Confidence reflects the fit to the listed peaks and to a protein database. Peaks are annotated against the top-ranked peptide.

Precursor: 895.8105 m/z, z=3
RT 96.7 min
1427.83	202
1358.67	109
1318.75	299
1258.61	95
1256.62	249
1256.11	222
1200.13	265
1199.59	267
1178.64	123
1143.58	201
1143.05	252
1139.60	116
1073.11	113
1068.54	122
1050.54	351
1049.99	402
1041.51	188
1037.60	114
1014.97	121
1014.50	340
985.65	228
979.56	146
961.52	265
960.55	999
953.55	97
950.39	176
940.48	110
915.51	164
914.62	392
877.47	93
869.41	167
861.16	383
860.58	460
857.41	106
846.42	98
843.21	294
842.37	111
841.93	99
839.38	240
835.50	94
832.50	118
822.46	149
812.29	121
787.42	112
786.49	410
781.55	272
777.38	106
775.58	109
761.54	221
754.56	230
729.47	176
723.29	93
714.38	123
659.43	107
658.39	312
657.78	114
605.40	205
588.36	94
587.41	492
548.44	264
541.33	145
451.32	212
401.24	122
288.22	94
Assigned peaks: 288.22 y2; 401.24 y3; 587.41 y4; 658.39 y5; 729.47 y6; 857.41 y8; 914.62 y9; 985.65 y10; 1258.61 y13; 761.54 b4; 832.50 b5; 960.55 b7; 1427.83 b12; 714.38 b12(2+); 1014.50 b20(2+); 1049.99 b21(2+); 1143.05 b22(2+); 1199.59 b23(2+); 1256.11 b24(2+); 841.93 b15-H2O(2+); 877.47 b16-H2O(2+); 588.36 y4+i; 659.43 y5+i; 915.51 y9+i; 961.52 b7+i
Ranked matches:
* [TMTpro]-DDLIAGAPGEAIGSEAGAGAAWLLR, probability 99%
Calculated monoisotopic mass: 2684.4094 Da; Bonds covered: 13 of 24; Species: Streptomyces formicae

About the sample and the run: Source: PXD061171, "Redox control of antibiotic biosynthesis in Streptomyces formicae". The sample under study is from Streptomyces formicae. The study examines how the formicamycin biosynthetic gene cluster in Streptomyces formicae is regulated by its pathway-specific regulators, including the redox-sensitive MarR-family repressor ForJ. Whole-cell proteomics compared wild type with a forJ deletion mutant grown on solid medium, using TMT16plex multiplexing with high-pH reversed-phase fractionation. Sample conditions: material: whole-cell biomass; medium: SFM agar; time: 5 days growth. The protein sample was treated with trypsin for digestion. Acquisition: CID on Orbitrap Eclipse. Fragment m/z values are accurate only to about 0.5.